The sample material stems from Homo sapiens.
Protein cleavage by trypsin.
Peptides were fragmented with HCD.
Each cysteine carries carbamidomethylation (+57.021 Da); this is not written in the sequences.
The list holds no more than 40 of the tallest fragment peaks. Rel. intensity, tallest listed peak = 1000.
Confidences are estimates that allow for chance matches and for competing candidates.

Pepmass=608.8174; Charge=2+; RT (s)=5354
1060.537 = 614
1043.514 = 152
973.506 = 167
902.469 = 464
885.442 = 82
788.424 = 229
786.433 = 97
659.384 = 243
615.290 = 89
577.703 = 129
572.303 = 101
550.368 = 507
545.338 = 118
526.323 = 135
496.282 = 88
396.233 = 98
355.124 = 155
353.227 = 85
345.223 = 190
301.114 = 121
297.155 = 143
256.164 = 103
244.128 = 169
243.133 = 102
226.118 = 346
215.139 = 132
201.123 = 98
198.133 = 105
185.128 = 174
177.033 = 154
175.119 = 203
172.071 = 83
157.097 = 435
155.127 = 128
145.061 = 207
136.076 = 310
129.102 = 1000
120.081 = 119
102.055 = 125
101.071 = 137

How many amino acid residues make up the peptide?
Residue count: 11.

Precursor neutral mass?
It comes to 1215.620 Da, via (m/z − 1.00728) × 2.

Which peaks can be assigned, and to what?
175.119 → y1 +R
345.223 → y3 +AV
545.338 → y5 +SL
659.384 → y6 +N
788.424 → y7 +E
902.469 → y8 +N
973.506 → y9 +A
1060.537 → y10 +S
157.097 → b1 +[+43.0058]-I
244.128 → b2 +S
885.442 → y8-NH3
1043.514 → y10-NH3
226.118 → b2-H2O
297.155 → b3-H2O
129.102 → a1
185.128 → internal LA
201.123 → internal SL
102.055 → immonium E

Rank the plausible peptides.
1. [+43.0058]-ISANENSLAVR (high)